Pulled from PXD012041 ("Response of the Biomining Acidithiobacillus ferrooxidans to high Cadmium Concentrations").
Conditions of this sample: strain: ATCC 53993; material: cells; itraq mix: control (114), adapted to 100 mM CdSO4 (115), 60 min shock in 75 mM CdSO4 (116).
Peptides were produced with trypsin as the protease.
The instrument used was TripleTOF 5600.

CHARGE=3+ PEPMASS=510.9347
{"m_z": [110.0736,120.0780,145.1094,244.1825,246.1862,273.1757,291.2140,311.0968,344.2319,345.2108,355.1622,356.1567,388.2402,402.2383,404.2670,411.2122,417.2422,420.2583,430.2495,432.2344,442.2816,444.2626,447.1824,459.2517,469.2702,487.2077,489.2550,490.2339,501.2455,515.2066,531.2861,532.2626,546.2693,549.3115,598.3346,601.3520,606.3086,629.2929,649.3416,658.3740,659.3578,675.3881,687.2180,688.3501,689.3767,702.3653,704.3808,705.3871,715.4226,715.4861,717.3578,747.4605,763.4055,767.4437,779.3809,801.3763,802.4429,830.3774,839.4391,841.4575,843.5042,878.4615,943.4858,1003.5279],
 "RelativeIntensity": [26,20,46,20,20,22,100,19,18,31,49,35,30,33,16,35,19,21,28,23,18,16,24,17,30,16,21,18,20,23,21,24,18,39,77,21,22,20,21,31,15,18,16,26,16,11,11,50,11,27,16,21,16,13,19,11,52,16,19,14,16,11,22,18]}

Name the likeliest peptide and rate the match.
[iTRAQ4plex]-VPQEMPGVEEK[iTRAQ4plex] (0.99)

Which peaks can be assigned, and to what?
145.1094	whole tag
244.1825	b1
291.2140	y1
355.1622	internal PQE
420.2583	y2
531.2861	y3-H2O
598.3346	b4
688.3501	y5-NH3
705.3871	y5
802.4429	y6

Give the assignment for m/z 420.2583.
For m/z 420.2583, the assignment is y2: the last 2 residues (EK), charge 1+.

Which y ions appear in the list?
y1, y2, y5 and y6.

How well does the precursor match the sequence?
The mass error is -11.8 ppm, as the calculated m/z is 510.9407.